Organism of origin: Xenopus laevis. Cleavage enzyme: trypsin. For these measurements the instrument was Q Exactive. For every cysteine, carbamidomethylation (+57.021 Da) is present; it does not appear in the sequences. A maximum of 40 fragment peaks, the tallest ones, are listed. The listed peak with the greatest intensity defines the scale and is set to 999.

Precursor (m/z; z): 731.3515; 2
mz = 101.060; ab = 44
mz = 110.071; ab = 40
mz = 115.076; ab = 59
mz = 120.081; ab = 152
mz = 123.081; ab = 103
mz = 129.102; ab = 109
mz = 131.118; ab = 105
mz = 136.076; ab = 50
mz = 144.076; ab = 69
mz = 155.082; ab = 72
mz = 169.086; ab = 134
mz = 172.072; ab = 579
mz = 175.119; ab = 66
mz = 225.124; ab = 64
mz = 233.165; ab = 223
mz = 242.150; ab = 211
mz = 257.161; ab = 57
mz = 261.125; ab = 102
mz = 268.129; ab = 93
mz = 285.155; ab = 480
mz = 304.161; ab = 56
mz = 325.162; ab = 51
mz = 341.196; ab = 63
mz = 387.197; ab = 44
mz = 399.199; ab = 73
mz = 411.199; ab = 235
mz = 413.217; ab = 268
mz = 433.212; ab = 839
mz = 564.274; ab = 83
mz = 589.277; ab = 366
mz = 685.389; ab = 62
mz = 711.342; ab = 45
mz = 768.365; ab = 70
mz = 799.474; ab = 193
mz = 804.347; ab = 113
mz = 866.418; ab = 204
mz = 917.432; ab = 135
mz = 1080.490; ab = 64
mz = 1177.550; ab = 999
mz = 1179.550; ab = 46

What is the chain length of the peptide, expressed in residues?
Residue count: 12.

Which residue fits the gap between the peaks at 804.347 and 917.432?
The observed gap, 113.085, agrees with the residue mass of leucine or isoleucine (L/I), 113.084.

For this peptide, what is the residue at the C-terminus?
The residue is arginine (R).

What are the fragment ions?
m/z 136.076: imm(Y)
m/z 144.076: a2
m/z 172.072: b2
m/z 175.119: y1
m/z 257.161: a3
m/z 261.125: internal PY
m/z 268.129: b3-17
m/z 285.155: b3
m/z 304.161: y2
m/z 589.277: y9^2
m/z 804.347: y6
m/z 917.432: y7
m/z 1080.490: y8
m/z 1177.550: y9

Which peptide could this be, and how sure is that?
NGIPYLNQEEER (firm)

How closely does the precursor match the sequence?
With a calculated m/z of 731.3521, the error comes to -0.8 ppm.

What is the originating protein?
Poly(A)-specific ribonuclease PARN (parn, Q90ZA1), residues 129 to 140.